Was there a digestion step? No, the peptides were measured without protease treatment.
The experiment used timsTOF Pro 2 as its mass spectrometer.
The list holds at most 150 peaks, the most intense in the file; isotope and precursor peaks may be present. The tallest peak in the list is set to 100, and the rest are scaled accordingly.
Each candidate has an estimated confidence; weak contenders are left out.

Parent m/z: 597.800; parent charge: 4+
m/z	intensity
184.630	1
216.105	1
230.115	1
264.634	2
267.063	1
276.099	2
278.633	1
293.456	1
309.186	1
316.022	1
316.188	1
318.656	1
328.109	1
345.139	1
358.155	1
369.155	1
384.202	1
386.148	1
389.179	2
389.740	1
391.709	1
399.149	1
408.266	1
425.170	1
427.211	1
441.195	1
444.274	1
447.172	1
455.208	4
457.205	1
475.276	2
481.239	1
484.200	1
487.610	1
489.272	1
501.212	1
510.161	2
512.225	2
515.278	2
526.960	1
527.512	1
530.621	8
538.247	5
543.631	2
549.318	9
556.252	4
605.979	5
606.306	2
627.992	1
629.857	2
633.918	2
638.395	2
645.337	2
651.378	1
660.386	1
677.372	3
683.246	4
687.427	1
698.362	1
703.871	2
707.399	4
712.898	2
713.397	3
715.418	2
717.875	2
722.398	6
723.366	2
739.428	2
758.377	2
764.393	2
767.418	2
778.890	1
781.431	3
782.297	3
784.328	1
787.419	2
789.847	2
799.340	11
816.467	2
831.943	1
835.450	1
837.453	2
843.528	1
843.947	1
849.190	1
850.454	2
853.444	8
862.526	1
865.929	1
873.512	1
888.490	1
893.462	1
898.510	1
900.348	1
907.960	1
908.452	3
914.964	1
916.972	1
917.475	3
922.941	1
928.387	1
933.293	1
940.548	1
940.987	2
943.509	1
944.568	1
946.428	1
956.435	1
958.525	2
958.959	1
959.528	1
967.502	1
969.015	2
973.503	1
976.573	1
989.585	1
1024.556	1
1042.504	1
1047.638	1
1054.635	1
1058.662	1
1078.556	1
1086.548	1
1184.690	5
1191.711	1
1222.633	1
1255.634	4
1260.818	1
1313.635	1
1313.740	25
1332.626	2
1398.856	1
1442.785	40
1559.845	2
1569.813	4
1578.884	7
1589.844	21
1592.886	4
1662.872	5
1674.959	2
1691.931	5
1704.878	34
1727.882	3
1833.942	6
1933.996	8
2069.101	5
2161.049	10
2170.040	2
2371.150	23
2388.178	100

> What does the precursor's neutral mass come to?
2387.171 Da, calculated as (m/z − 1.00728) × 4.

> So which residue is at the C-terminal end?
Alanine, written A.

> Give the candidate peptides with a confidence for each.
1. PEDLTQDFEELKREERGLLA | 0.99

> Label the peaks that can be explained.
[(345.139, "int. TQD"), (358.155, "int. EDL"), (427.211, "a4"), (455.208, "b4"), (530.621, "y13 3+"), (538.247, "b5-H2O"), (556.252, "b5"), (645.337, "y16 3+"), (712.898, "y12-H2O 2+"), (713.397, "y12-NH3 2+"), (723.366, "b12 2+"), (764.393, "y19 3+"), (782.297, "b7-NH3"), (787.419, "y7"), (799.340, "b7"), (843.947, "y14-H2O 2+"), (865.929, "b14 2+"), (907.960, "y15-H2O 2+"), (908.452, "y15-NH3 2+"), (916.972, "y15 2+"), (928.387, "b8-H2O"), (943.509, "y8"), (946.428, "b8"), (958.525, "y16-H2O 2+"), (958.959, "y16-NH3 2+"), (967.502, "y16 2+"), (1184.690, "y10"), (1313.740, "y11"), (1442.785, "y12"), (1589.844, "y13"), (1704.878, "y14"), (1933.996, "y16"), (2388.178, "parent")]

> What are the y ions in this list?
y7, y8, y10, y11, y12, y13, y14, y15, y16 and y19.

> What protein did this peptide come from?
Microtubule-associated protein 1A (Map1a, P34926), residues 528 to 547; it is shared, with other genes numbering 2.

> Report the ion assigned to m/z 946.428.
The peak at m/z 946.428 is b8: the first 8 residues (PEDLTQDF), charge 1+.

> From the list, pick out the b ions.
b4, b5, b7, b8, b12 and b14.